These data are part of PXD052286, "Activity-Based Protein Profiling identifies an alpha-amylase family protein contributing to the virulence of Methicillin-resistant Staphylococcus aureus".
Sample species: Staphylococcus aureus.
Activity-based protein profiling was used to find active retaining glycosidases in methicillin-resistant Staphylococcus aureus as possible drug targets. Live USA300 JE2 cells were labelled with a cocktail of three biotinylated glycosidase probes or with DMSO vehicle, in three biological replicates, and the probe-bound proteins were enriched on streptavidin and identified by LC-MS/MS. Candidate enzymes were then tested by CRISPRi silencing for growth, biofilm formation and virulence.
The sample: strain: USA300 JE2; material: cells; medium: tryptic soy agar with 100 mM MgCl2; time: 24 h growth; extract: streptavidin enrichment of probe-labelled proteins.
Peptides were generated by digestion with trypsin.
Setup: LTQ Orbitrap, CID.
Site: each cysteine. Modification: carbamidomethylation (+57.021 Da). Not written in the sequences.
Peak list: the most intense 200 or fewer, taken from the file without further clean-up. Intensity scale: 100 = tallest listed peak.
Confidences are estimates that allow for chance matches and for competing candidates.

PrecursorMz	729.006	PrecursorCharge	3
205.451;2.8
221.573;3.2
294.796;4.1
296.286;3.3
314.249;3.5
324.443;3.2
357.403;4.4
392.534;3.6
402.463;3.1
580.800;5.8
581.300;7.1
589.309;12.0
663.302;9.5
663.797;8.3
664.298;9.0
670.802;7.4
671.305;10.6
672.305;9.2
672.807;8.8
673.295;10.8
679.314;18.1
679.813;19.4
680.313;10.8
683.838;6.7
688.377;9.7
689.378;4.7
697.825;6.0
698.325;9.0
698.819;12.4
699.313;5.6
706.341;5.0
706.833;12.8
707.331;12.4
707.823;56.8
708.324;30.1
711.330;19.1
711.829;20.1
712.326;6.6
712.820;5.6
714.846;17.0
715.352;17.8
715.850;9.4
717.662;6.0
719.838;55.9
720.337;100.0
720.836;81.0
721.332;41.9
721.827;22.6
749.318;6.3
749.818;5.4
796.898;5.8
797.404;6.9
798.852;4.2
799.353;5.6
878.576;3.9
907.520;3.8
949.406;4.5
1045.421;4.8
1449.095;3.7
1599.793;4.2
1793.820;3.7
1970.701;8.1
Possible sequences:
* DNSEFFEGVNMNLVDWLR (60%)
Neutral mass: 2183.996 Da
Interpreted peaks: 589.309 y4, 688.377 y5, 580.800 y9 2+, 796.898 y13 2+, 714.846 y12-NH3 2+, 581.300 y9 2+ 13C, 689.378 y5 13C, 715.352 y12-NH3 2+ 13C, 715.850 y12-NH3 2+ 13C2, 797.404 y13 2+ 13C